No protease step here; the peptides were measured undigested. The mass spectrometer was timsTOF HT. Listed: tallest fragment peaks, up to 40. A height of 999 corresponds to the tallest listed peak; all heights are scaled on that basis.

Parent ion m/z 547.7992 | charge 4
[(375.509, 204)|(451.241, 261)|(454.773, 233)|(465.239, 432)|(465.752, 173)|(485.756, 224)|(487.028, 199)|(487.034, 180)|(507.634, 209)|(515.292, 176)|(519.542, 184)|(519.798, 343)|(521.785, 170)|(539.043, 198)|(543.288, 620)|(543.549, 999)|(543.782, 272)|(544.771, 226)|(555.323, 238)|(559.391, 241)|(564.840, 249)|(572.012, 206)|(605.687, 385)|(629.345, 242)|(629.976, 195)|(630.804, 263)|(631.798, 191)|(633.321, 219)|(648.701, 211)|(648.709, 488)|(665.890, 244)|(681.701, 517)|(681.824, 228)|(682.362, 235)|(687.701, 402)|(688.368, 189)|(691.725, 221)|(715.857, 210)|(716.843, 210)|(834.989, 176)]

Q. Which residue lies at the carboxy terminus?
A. K, that is, lysine.

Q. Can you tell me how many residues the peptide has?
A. Length: 20 residues.

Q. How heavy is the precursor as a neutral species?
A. 2187.168 Da, from (m/z − 1.00728) × 4.

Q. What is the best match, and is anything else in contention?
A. DEETVRKAMEAVAAQGKVKK [almost certain, 99%]

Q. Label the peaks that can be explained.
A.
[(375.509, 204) [none]|(451.241, 261) [none]|(454.773, 233) [none]|(465.239, 432) [b(8)(2+)]|(465.752, 173) [none]|(485.756, 224) [none]|(487.028, 199) [none]|(487.034, 180) [none]|(507.634, 209) [none]|(515.292, 176) [none]|(519.542, 184) [none]|(519.798, 343) [none]|(521.785, 170) [none]|(539.043, 198) [none]|(543.288, 620) [precursor-H2O(4+)]|(543.549, 999) [precursor-NH3(4+)]|(543.782, 272) [none]|(544.771, 226) [none]|(555.323, 238) [none]|(559.391, 241) [y(5)]|(564.840, 249) [y(11)(2+)]|(572.012, 206) [y(16)(3+)]|(605.687, 385) [y(17)(3+)]|(629.345, 242) [none]|(629.976, 195) [none]|(630.804, 263) [b(11)(2+)]|(631.798, 191) [none]|(633.321, 219) [none]|(648.701, 211) [none]|(648.709, 488) [y(18)(3+)]|(665.890, 244) [y(13)(2+)]|(681.701, 517) [none]|(681.824, 228) [none]|(682.362, 235) [none]|(687.701, 402) [none]|(688.368, 189) [none]|(691.725, 221) [y(19)(3+)]|(715.857, 210) [b(13)(2+)]|(716.843, 210) [none]|(834.989, 176) [none]]

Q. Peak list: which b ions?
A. b8, b11 and b13.